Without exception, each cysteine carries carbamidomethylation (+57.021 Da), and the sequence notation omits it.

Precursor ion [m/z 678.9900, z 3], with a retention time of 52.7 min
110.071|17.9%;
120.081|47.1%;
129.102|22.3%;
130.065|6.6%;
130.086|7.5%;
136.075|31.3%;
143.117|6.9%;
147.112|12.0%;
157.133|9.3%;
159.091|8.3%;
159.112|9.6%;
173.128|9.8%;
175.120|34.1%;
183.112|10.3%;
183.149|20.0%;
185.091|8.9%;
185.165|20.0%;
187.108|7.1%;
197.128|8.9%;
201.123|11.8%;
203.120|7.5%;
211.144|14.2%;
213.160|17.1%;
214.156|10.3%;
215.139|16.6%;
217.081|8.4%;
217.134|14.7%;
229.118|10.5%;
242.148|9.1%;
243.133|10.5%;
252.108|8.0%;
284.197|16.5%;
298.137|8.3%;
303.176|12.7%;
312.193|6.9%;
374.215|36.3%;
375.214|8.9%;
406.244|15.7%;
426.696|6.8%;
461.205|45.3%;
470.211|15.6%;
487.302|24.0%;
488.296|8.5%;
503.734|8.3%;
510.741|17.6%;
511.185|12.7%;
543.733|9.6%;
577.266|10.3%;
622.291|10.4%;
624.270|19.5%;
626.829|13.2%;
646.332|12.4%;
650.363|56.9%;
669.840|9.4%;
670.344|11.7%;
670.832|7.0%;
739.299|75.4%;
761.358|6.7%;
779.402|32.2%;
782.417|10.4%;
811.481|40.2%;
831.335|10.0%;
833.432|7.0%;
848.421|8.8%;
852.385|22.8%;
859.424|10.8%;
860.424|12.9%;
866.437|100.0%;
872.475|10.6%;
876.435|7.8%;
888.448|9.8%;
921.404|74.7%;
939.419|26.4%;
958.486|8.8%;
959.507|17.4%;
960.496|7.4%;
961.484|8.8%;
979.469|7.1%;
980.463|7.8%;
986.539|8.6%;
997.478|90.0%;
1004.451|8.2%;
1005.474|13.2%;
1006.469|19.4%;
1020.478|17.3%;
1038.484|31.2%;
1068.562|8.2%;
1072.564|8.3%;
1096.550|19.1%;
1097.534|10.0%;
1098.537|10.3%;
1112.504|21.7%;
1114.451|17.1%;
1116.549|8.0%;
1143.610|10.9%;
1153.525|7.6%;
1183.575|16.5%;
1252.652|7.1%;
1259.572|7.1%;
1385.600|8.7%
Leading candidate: HNSGDLDISVMSEYIAQR
Reliability: 0.99
Theoretical neutral mass: 2033.9477 Da; Precursor mass error: +0.3 ppm; Intensity explained: 55%; Cleavages seen: 14 of 17; Order not fixed by the main ion series: H1-N2, S3-D5
Peak assignments:
110.071  Imm-H
136.075  Imm-Y
159.112  int(SV-CO)
173.128  int(IS-CO)
175.120  y1
183.112  int(IS-H2O)
187.108  int(SV)
201.123  int(IS)
217.081  int(SE)
229.118  int(DL)
252.108  b2
303.176  y2
374.215  y3
426.696  b8++
461.205  b9-H2O++
470.211  b9++
487.302  y4
510.741  b10-H2O++
511.185  b5
624.270  b6
650.363  y5
739.299  b7
779.402  y6
848.421  y7-H2O
852.385  b8
866.437  y7
921.404  b9-H2O
939.419  b9
979.469  y8-H2O
980.463  y8-NH3
997.478  y8
1020.478  b10-H2O
1038.484  b10
1096.550  y9
1183.575  y10
1385.600  b13

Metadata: The material is from Scophthalmus maximus. The digestion used trypsin. Mass spectrometer Q Exactive HF, fragmentation HCD.